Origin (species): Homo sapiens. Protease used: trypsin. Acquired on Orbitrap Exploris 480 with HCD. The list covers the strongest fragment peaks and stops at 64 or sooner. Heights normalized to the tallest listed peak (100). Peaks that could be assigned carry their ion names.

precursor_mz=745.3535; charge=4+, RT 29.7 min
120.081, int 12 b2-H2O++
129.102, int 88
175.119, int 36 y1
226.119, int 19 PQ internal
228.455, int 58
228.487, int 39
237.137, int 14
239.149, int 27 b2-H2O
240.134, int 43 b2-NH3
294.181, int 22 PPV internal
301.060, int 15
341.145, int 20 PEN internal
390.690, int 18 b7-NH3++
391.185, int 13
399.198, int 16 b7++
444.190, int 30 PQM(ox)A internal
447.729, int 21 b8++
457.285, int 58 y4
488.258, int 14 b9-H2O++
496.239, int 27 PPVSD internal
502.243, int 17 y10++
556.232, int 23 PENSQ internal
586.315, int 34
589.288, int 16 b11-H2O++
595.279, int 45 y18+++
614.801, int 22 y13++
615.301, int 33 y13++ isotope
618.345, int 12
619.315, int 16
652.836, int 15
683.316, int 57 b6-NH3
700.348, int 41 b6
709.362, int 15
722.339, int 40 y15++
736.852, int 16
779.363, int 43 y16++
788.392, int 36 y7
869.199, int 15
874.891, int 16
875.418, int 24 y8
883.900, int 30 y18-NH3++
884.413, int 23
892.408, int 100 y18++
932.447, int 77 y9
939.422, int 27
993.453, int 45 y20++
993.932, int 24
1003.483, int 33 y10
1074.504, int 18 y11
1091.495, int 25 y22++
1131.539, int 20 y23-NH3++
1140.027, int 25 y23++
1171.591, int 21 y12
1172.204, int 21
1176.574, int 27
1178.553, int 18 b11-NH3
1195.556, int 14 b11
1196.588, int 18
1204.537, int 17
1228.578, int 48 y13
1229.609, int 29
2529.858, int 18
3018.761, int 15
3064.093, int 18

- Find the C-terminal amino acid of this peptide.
  Arginine (R).

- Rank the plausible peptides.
  1) QKPQM(ox)APPVSDPENSQGPAAGSSDEPGKR [99%]

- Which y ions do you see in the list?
  y1, y4, y7, y8, y9, y10, y11, y12, y13, y15, y16, y18, y20, y22 and y23.

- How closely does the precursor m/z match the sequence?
  A theoretical m/z of 745.3532 puts the error at +0.4 ppm.

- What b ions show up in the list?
  b6, b7, b8 and b11.